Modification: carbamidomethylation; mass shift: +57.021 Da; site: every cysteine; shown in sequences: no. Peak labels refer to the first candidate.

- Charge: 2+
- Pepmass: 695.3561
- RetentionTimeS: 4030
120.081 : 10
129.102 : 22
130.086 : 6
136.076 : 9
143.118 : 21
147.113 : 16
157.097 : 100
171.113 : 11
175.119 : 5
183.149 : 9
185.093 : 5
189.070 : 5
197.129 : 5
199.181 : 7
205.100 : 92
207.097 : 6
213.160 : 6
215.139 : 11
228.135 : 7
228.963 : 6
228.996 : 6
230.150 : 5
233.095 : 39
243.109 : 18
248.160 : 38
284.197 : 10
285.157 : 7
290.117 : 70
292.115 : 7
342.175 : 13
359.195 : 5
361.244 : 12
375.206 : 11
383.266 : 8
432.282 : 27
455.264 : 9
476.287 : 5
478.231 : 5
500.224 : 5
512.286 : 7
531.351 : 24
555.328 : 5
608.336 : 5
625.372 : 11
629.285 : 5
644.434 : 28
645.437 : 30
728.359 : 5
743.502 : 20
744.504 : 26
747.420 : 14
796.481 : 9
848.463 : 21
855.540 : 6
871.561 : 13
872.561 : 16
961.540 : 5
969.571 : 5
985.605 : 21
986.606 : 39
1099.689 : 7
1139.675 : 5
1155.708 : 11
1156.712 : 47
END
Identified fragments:
- 175.119: y1+
- 747.420: y7+
- 848.463: y8+
- 961.540: y9+
Sequences that fit:
- EDSPITGALSLMR: highly likely, 90%
PTMs: none | Bonds covered: 4 of 12
Probable co-eluting peptide: TMGLNQVIVAITK (2+), giving y1+ 147.113, b2+ 233.095, y2+ 248.160, b3+ 290.117, y3+ 361.244, y4+ 432.282, y5+ 531.351, y6+ 644.434, y7+ 743.502, y8+ 871.561, y9+ 985.605, y11+ 1155.708

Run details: Sample details: organism: Metallosphaera javensis and Candidatus Micrarchaeota ARM-1; material: whole cells; treatment: co-culture with symbiont ARM-1. For digestion, trypsin was used. Mass spectrometer: Orbitrap Exploris 480. Fragmentation method: HCD.